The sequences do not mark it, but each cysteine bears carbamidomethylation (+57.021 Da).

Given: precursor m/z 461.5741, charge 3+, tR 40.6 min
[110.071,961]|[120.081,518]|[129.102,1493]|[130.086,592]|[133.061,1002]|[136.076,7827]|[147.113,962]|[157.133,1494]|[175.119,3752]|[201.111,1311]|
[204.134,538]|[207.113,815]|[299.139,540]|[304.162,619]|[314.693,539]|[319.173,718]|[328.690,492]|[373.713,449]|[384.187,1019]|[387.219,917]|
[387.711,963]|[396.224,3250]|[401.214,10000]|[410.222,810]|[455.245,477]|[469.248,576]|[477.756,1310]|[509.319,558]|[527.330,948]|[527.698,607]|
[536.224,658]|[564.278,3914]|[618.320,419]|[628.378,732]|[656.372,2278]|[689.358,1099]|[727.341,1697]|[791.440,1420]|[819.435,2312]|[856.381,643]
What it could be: {"RKLEEYYPER": "high, 99%"}
Modifications: none
Theoretical neutral mass: 1381.6990 Da
Error: +1.1 ppm
Bonds covered: 6 of 9
Measured neutral mass: 1381.700 Da
Residues the ladder does not order: R1-E4
Interpreted peaks:
* 175.119 = y1 +R
* 304.162 = y2 +E
* 401.214 = y3 +P
* 201.111 = y3++
* 564.278 = y4 +Y
* 727.341 = y5 +Y
* 856.381 = y6 +E
* 527.330 = b4
* 656.372 = b5 +E
* 328.690 = b5++
* 819.435 = b6 +Y
* 410.222 = b6++
* 384.187 = y3-NH3
* 509.319 = b4-H2O
* 628.378 = a5
* 791.440 = a6
* 136.076 = Y immonium

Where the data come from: Protein digestion was performed with trypsin. The peptide ions were fragmented by HCD; the mass spectrometer was Orbitrap Exploris 480.